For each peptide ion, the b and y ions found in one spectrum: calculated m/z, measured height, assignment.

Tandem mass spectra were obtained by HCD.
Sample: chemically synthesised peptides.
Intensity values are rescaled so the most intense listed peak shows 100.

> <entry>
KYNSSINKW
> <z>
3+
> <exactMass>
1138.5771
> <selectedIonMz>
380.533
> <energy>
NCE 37
136.074(85%) imm. Y
205.097(69%) y1
292.166(29%) b2
333.192(100%) y2
406.208(34%) b3
447.235(53%) y3
493.241(21%) b4
580.273(13%) b5

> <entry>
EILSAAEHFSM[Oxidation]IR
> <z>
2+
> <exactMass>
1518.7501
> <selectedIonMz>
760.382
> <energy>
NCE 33
175.119(21%) y1
243.134(100%) b2
288.203(6%) y2
356.218(16%) b3
403.703(19%) y6^2
435.238(4%) y3
443.250(7%) b4
468.224(7%) y7^2
503.742(16%) y8^2
514.287(4%) b5
522.270(26%) y4
539.261(21%) y9^2
582.777(46%) y10^2
585.324(5%) b6
639.319(60%) y11^2
669.339(38%) y5
695.861(8%) y12^2
714.367(4%) b7
806.398(47%) y6
851.426(6%) b8
935.440(33%) y7
998.494(5%) b9
1006.477(35%) y8
1077.515(24%) y9
1085.526(2%) b10
1164.547(41%) y10
1232.562(1%) b11
1277.631(17%) y11
1345.646(1%) b12

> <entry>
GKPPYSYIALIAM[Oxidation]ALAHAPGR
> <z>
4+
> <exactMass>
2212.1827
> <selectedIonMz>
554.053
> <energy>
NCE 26
186.124(29%) b2
329.193(8%) y3
375.206(7%) y11^3
396.727(8%) y8^2
397.198(5%) b7^2
400.230(6%) y4
412.901(6%) y12^3
470.245(18%) y9^2
489.258(4%) b9^2
505.764(72%) y10^2
537.289(5%) y5
545.800(6%) b10^2
562.306(100%) y11^2
608.326(4%) y6
618.848(68%) y12^2
654.366(93%) y13^2
676.696(24%) y19^3
710.908(18%) y14^2
793.388(25%) b7
906.472(14%) b8
907.487(7%) b17^2
977.509(15%) b9
1090.593(8%) b10

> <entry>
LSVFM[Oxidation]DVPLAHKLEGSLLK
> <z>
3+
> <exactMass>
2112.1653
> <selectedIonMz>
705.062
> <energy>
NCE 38
147.113(51%) y1
187.144(16%) y3^2
201.123(100%) b2
260.197(44%) y2
300.192(8%) b3
373.281(8%) y3
512.811(13%) y9^2
517.334(20%) y5
548.330(21%) y10^2
604.872(7%) y11^2
646.377(18%) y6
653.398(85%) y12^2
702.932(21%) y13^2
759.461(34%) y7
760.446(25%) y14^2
833.963(10%) y15^2
887.556(29%) y8
907.498(10%) y16^2
1018.528(5%) b9
1024.615(28%) y9
1095.652(17%) y10
1208.736(6%) y11
1305.789(61%) y12
1404.857(4%) y13

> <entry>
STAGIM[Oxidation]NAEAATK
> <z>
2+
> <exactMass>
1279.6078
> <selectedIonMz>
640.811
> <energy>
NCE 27
147.113(10%) y1
189.087(22%) b2
248.160(22%) y2
260.124(5%) b3
317.146(35%) b4
319.198(16%) y3
390.235(19%) y4
426.200(17%) y8^2
430.230(14%) b5
482.742(15%) y9^2
511.253(18%) y10^2
519.277(18%) y5
546.771(100%) y11^2
577.265(3%) b6
590.314(14%) y6
597.295(10%) y12^2
691.308(1%) b7
704.357(36%) y7
762.345(2%) b8
851.393(77%) y8
891.388(1%) b9
962.425(1%) b10
964.477(11%) y9
1021.498(42%) y10
1033.462(2%) b11
1092.535(20%) y11
1134.510(1%) b12
1193.583(1%) y12

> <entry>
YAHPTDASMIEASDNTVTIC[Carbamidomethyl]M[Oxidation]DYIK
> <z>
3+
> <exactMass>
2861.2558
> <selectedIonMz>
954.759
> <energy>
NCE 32
147.113(24%) y1
260.197(11%) y2
372.167(74%) b3
538.287(18%) y4
544.247(12%) b10^2
608.769(14%) b11^2
685.323(32%) y5
756.331(17%) b7
843.363(33%) b8
845.353(69%) y6
852.862(9%) b16^2
958.437(34%) y7
974.404(84%) b9
1059.485(100%) y8
1087.488(56%) b10
1158.553(24%) y9
1216.530(48%) b11
1287.567(26%) b12
1489.626(11%) b14
1575.703(9%) y13

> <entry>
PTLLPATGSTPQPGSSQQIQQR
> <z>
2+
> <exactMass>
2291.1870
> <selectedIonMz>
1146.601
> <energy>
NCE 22
175.119(7%) y1
199.108(3%) b2
303.178(7%) y2
312.192(24%) b3
425.276(45%) b4
431.236(17%) y3
544.320(5%) y4
593.366(11%) b6
672.379(4%) y5
694.413(13%) b7
751.435(6%) b8
800.437(5%) y6
838.467(8%) b9
887.469(8%) y7
934.466(100%) y18^2
939.515(36%) b10
974.501(3%) y8
991.008(22%) y19^2
1047.551(4%) y20^2
1128.576(60%) y10
1164.626(30%) b12
1353.687(53%) y12
1454.735(8%) y13
1541.767(7%) y14
1598.788(13%) y15
1699.836(5%) y16
1867.926(26%) y18

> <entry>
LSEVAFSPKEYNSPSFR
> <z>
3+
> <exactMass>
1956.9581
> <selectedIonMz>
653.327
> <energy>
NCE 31
175.119(12%) y1
201.123(43%) b2
253.640(3%) y4^2
330.166(26%) b3
429.234(9%) b4
500.271(5%) b5
506.272(27%) y4
564.278(10%) y9^2
593.304(20%) y5
612.804(83%) y10^2
626.316(2%) b11^2
656.320(55%) y11^2
707.347(15%) y6
729.854(44%) y12^2
765.373(100%) y13^2
814.907(58%) y14^2
870.410(33%) y7
879.428(56%) y15^2
922.944(67%) y16^2
999.453(21%) y8
1127.548(6%) y9
1224.601(30%) y10
1311.633(12%) y11
1458.701(4%) y12

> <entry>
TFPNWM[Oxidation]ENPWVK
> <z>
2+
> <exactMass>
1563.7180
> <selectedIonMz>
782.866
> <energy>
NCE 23
147.113(3%) y1
246.181(1%) y2
249.123(4%) b2
346.176(1%) b3
460.219(1%) b4
460.221(1%) y7^2
529.313(3%) y4
553.260(1%) y8^2
610.282(1%) y9^2
643.356(1%) y5
646.298(1%) b5
658.808(100%) y10^2
732.342(2%) y11^2
772.399(2%) y6
793.334(1%) b6
919.434(2%) y7
1036.419(1%) b8
1105.514(3%) y8
1219.556(2%) y9
1316.609(8%) y10
1319.551(1%) b10
1418.620(1%) b11